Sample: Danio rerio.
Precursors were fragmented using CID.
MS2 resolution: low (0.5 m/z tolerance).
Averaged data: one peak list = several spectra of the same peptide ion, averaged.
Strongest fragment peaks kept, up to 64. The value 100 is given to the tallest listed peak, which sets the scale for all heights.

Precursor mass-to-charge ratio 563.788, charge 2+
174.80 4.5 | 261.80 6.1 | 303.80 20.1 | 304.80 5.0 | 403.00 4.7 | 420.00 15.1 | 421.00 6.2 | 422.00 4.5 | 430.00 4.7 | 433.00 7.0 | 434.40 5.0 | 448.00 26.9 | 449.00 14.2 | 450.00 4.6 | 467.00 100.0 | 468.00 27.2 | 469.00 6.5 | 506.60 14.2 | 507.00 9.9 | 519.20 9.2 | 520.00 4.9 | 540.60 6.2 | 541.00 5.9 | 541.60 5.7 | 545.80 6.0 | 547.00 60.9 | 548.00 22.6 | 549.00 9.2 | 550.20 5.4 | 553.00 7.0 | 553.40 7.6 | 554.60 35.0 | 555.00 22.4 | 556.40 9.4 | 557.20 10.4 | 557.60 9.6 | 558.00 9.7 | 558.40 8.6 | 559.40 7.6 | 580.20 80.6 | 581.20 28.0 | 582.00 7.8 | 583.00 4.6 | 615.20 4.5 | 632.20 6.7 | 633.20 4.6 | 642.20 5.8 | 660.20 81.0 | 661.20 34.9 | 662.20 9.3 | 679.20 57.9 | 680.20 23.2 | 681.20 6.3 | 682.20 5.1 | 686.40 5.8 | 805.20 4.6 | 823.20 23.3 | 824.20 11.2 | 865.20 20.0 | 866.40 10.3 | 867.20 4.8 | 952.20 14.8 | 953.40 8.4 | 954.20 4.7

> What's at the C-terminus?
R = arginine.

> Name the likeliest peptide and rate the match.
GGFWVLYER, very high

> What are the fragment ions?
174.80 → y1
303.80 → y2
467.00 → y3
580.20 → y4
679.20 → y5
865.20 → y6
433.00 → y6²⁺
506.60 → y7²⁺
261.80 → b3
448.00 → b4
547.00 → b5
660.20 → b6
823.20 → b7
952.20 → b8
430.00 → b4-H2O
642.20 → b6-H2O
805.20 → b7-H2O
420.00 → a4
632.20 → a6
554.60 → parent-H2O²⁺
468.00 → y3 isotope
548.00 → b5 isotope
581.20 → y4 isotope
661.20 → b6 isotope
680.20 → y5 isotope
824.20 → b7 isotope

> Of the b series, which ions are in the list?
b3, b4, b5, b6, b7 and b8.

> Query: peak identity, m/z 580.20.
It is y4 at m/z 580.20: the last 4 residues (LYER), charge 1+.

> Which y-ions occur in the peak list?
y1, y2, y3, y4, y5, y6 and y7.

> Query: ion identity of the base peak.
The ion y3 gives the peak at m/z 467.00; it corresponds to the last 3 residues (YER), charge 1+.